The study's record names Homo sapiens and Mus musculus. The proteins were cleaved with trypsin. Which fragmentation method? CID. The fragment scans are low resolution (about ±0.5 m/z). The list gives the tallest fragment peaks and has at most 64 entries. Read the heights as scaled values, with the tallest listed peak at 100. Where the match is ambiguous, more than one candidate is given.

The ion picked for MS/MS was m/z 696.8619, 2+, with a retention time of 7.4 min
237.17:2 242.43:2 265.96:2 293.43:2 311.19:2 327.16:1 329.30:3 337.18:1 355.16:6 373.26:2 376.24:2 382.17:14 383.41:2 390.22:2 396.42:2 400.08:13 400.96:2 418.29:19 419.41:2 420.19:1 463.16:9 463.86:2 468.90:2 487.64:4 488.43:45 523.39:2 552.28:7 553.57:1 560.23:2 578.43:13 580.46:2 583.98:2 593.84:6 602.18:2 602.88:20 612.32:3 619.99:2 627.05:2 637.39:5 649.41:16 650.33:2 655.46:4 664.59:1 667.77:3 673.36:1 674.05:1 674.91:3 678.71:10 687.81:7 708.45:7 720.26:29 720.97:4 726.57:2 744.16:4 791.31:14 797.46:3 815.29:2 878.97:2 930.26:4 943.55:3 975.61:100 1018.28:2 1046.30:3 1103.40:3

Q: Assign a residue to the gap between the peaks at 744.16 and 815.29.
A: The residue matching the gap of 71.13 is alanine (A), residue mass 71.04.

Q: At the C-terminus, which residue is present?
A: Lysine (K).

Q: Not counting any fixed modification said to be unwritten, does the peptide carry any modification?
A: Affirmative: a TMT 6/10/11-plex tag on K13.

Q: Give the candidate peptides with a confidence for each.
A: STTGAPSAAADSK[+229.1629]
Confidence: confident

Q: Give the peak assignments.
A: 376.24 -> y1; 400.08 -> b5-H2O; 400.96 -> b5-H2O isotope; 418.29 -> b5; 419.41 -> b5 isotope; 463.16 -> y2; 488.43 -> y8++; 552.28 -> y10++; 578.43 -> y3; 602.18 -> b7; 602.88 -> y11++; 649.41 -> y4; 650.33 -> y4 isotope; 687.81 -> parent-H2O++; 720.26 -> y5; 744.16 -> b9; 791.31 -> y6; 815.29 -> b10; 930.26 -> b11; 975.61 -> y8; 1046.30 -> y9; 1103.40 -> y10

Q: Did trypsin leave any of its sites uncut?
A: None were missed.